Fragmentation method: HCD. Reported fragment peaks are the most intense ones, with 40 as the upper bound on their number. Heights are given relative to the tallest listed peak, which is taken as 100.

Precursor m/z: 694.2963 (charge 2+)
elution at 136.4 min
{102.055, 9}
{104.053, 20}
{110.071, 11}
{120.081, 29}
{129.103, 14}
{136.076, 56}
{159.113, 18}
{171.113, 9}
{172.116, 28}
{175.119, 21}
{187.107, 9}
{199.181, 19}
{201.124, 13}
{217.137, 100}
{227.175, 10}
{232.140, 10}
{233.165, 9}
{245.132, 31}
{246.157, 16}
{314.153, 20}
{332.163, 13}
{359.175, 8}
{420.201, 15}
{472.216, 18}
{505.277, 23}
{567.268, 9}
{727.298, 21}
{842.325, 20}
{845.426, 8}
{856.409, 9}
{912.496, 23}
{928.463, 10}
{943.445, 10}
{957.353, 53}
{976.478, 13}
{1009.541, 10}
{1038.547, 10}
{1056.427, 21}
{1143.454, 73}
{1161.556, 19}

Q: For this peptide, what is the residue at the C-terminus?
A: That is arginine (R).

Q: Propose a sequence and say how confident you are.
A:
  MLSVDDC[+57.0215]FGMGR (0.99)

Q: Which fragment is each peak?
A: a2 217.14, y10 1143.45, y8 957.35, b2 245.13, imm. F 120.08, y1 175.12, y6 727.30, y9 1056.43, y7 842.33, imm. M 104.05, b3-H2O 314.15, internal-SV-CO 159.11, y4 420.20, b3 332.16, internal-LS 201.12, y2 232.14, internal-SV 187.11, y5 567.27